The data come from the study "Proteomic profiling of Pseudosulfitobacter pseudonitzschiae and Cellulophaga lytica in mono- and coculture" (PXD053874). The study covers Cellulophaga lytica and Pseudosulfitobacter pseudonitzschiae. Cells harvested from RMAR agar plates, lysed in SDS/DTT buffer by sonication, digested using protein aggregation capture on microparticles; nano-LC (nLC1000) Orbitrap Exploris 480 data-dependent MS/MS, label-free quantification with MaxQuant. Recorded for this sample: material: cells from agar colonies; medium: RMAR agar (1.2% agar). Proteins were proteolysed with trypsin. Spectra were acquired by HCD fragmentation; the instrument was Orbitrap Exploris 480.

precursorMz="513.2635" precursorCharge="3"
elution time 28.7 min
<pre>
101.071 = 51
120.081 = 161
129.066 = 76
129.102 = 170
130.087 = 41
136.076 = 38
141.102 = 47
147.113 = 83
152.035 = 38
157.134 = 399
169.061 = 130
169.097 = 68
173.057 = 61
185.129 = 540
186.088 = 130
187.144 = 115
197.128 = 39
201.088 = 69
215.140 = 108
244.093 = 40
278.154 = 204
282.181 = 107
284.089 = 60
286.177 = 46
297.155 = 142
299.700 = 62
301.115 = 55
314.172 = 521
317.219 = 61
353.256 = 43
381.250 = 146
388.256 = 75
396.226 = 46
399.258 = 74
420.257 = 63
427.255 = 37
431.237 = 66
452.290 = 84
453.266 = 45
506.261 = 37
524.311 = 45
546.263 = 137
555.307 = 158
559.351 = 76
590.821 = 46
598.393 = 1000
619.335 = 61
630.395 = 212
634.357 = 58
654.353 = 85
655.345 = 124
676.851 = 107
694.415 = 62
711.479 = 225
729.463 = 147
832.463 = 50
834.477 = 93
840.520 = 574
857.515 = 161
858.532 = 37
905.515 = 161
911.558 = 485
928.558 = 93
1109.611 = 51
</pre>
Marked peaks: 147.113 -> y1 +K, 278.154 -> y2 +M, 506.261 -> y4 +LD, 634.357 -> y5 +K, 834.477 -> y7 +SI, 905.515 -> y8 +A, 453.266 -> y8 2+, 1109.611 -> y10 +GF, 555.307 -> y10 2+, 590.821 -> y11 2+ +A, 619.335 -> y12 2+ +G, 676.851 -> y13 2+ +D, 186.088 -> b2 +GQ, 301.115 -> b3 +D, 129.102 -> y1-H2O, 130.087 -> y1-NH3, 169.061 -> b2-NH3, 284.089 -> b3-NH3, 101.071 -> immonium Q, 120.081 -> immonium F
Putative IDs:
* GQDGAGFASIKLDMK (99%)
PTMs: none | Precursor error: +5.2 ppm | Explained intensity: 22% | Bonds covered: 10 of 14 | Protein's organism: Cellulophaga lytica | Observed mass: 1536.769 Da